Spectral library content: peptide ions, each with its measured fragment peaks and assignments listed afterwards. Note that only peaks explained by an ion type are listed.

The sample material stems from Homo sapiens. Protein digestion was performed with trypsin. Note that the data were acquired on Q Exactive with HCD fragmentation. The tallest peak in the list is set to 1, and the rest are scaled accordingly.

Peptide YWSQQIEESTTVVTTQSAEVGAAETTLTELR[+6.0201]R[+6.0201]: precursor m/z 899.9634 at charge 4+
BEGIN PEAKS
101.072 0.100 <immonium Q>
102.056 0.071 <immonium E>
136.076 0.221 <immonium Y>
159.092 0.109 <immonium W>
173.129 0.068 <int. TV-CO>
181.139 0.119 <y(1)>
197.129 0.069 <int. TL-H2O>
201.124 0.145 <int. TV>
212.104 0.081 <int. TQ-H2O>
215.139 0.050 <int. TL>
216.098 0.083 <int. SQ>
228.135 0.057 <int. VGA>
230.114 0.079 <int. TQ>
242.150 0.127 <int. QI>
322.155 0.208 <a(2)>
344.157 0.095 <int. SQQ>
350.150 0.264 <b(2)>
437.179 0.051 <b(3)>
665.382 0.216 <y(12)++>
693.299 0.103 <b(5)>
714.914 0.211 <y(13)++>
779.438 0.180 <y(14)++>
789.364 0.049 <b(6)-NH3>
806.384 0.146 <b(6)>
814.956 0.358 <y(15)++>
858.476 0.739 <y(16)++>
913.496 0.082 <y(17)-H2O++>
913.991 0.177 <y(17)-NH3++>
922.501 0.481 <y(17)++>
935.421 0.064 <b(7)>
973.026 0.566 <y(18)++>
1014.542 0.058 <y(19)-H2O++>
1023.551 1.000 <y(19)++>
1073.084 0.838 <y(20)++>
1122.617 0.221 <y(21)++>
1173.143 0.119 <y(22)++>
1335.598 0.061 <b(11)-H2O>
END PEAKS
Posterior probability: 99%

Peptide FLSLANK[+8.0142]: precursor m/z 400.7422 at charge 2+
BEGIN PEAKS
120.081 1.000 <immonium F>
137.117 0.173 <y(1)-H2O>
155.128 0.057 <y(1)>
157.134 0.039 <int. LA-CO>
173.129 0.072 <int. LS-CO>
185.130 0.011 <int. LA>
186.087 0.012 <int. AN>
201.124 0.105 <int. LS>
233.165 0.444 <a(2)>
251.159 0.012 <y(2)-H2O>
252.144 0.056 <y(2)-NH3>
254.150 0.021 <int. SLA-H2O>
261.159 0.059 <b(2)>
269.170 0.183 <y(2)>
272.161 0.045 <int. SLA>
323.182 0.024 <y(3)-NH3>
340.207 0.160 <y(3)>
348.197 0.015 <b(3)>
386.204 0.020 <int. SLAN>
453.291 0.046 <y(4)>
523.299 0.014 <y(5)-NH3>
540.324 0.389 <y(5)>
635.397 0.021 <y(6)-H2O>
653.410 0.098 <y(6)>
END PEAKS
Posterior probability: 99%

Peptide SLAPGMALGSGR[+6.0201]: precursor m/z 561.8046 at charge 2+
BEGIN PEAKS
104.053 0.048 <immonium M>
127.087 0.060 <int. PG-CO>
141.103 0.134 <int. AP-CO>
143.118 0.037 <int. LG-CO>
155.082 0.320 <int. PG>
169.097 0.092 <int. AP>
171.114 0.041 <int. LG>
173.129 0.782 <a(2)>
181.139 0.081 <y(1)>
189.070 0.031 <int. GM>
201.124 0.819 <b(2)>
226.119 0.071 <int. APG>
254.150 0.033 <b(3)-H2O>
272.161 0.117 <b(3)>
286.123 0.119 <int. PGM>
357.159 0.173 <int. APGM>
382.215 0.299 <y(4)>
461.748 0.121 <y(10)++>
470.244 0.101 <int. PGMAL>
495.299 0.352 <y(5)>
539.268 0.039 <b(6)-H2O>
566.335 0.374 <y(6)>
697.381 0.201 <y(7)>
754.398 0.515 <y(8)>
834.427 0.057 <y(9)-NH3>
851.452 1.000 <y(9)>
922.491 0.187 <y(10)>
END PEAKS
Posterior probability: 99%

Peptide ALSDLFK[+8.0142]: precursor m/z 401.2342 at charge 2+
BEGIN PEAKS
120.081 0.226 <immonium F>
137.117 0.202 <y(1)-H2O>
155.128 0.222 <y(1)>
157.134 1.000 <a(2)>
173.129 0.124 <int. LS-CO>
185.130 0.213 <b(2)>
201.124 0.039 <int. LS>
302.197 0.344 <y(2)>
316.151 0.302 <int. LSD>
415.279 0.150 <y(3)>
463.220 0.066 <int. SDLF>
617.341 0.721 <y(5)>
730.422 0.162 <y(6)>
END PEAKS
Posterior probability: 99%

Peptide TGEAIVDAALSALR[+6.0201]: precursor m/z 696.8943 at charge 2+
BEGIN PEAKS
102.056 0.080 <immonium E>
131.082 0.055 <a(2)>
157.134 0.042 <int. AI-CO>
159.077 0.272 <b(2)>
173.092 0.014 <int. EA-CO>
181.140 0.083 <y(1)>
183.077 0.011 <int. EA-H2O>
185.129 0.047 <int. AI>
185.165 0.016 <int. IV-CO>
187.072 0.063 <int. GE>
201.088 0.224 <int. EA>
213.159 0.011 <int. IV>
258.109 0.161 <int. GEA>
260.125 0.026 <a(3)>
270.109 0.044 <b(3)-H2O>
272.161 0.013 <int. ALS>
277.197 0.016 <y(2)-NH3>
288.120 0.340 <b(3)>
294.224 0.022 <y(2)>
314.172 0.016 <int. EAI>
328.188 0.010 <int. IVD>
331.162 0.033 <a(4)>
341.146 0.103 <b(4)-H2O>
343.199 0.029 <int. AALS>
357.179 0.021 <int. VDAA>
359.157 0.581 <b(4)>
365.261 0.037 <y(3)>
371.193 0.036 <int. GEAI>
399.227 0.011 <int. AIVD>
435.267 0.016 <y(4)-NH3>
444.247 0.154 <a(5)>
452.294 0.103 <y(4)>
454.231 0.051 <b(5)-H2O>
472.242 0.133 <b(5)>
543.317 0.020 <a(6)>
553.300 0.020 <b(6)-H2O>
565.378 0.098 <y(5)>
571.311 0.024 <b(6)>
636.415 0.154 <y(6)>
707.452 0.330 <y(7)>
804.471 0.011 <y(8)-H2O>
822.480 0.621 <y(8)>
903.537 0.020 <y(9)-H2O>
921.549 1.000 <y(9)>
1034.633 0.310 <y(10)>
1105.669 0.178 <y(11)>
1234.705 0.015 <y(12)>
END PEAKS
Posterior probability: 99%

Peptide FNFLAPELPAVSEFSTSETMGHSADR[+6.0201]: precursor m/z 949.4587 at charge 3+
BEGIN PEAKS
102.056 0.088 <immonium E>
110.072 0.040 <immonium H>
120.081 0.554 <immonium F>
141.103 0.070 <int. AP-CO>
169.098 0.161 <int. AP>
181.140 0.141 <y(1)>
199.108 0.092 <int. PE-CO>
227.103 0.444 <int. PE>
233.166 0.083 <int. FL-CO>
234.124 0.112 <a(2)>
243.134 0.060 <int. EL>
245.093 0.083 <b(2)-NH3>
261.161 0.116 <int. FL>
262.119 1.000 <b(2)>
268.166 0.115 <int. PAV>
282.181 0.039 <int. LAP>
298.140 0.128 <int. APE>
332.198 0.070 <int. FLA>
340.188 0.340 <int. PEL>
367.203 0.062 <y(3)>
375.204 0.181 <int. NFL>
381.191 0.040 <a(3)>
409.188 0.603 <b(3)>
446.239 0.159 <int. NFLA>
454.236 0.118 <y(4)>
484.241 0.065 <int. PAVSE>
494.274 0.073 <a(4)>
505.249 0.045 <b(4)-NH3>
508.280 0.091 <int. PELPA>
522.270 0.072 <b(4)>
565.313 0.082 <a(5)>
576.286 0.053 <b(5)-NH3>
591.295 0.057 <y(5)>
593.306 0.084 <b(5)>
607.345 0.103 <int. PELPAV>
648.316 0.180 <y(6)>
779.358 0.076 <y(7)>
880.396 0.095 <y(8)>
957.935 0.491 <y(18)++>
1009.444 0.054 <y(9)>
1014.472 0.092 <y(19)++>
1014.981 0.146 <y(19)++ 13C>
1096.494 0.101 <y(10)>
1127.527 0.363 <y(21)++>
1128.026 0.606 <y(21)++ 13C>
1163.053 0.125 <y(22)++>
1197.518 0.055 <y(11)>
1284.557 0.163 <y(12)>
1431.630 0.154 <y(13)>
1647.716 0.312 <y(15)>
1914.875 0.205 <y(18)>
END PEAKS
Posterior probability: 99%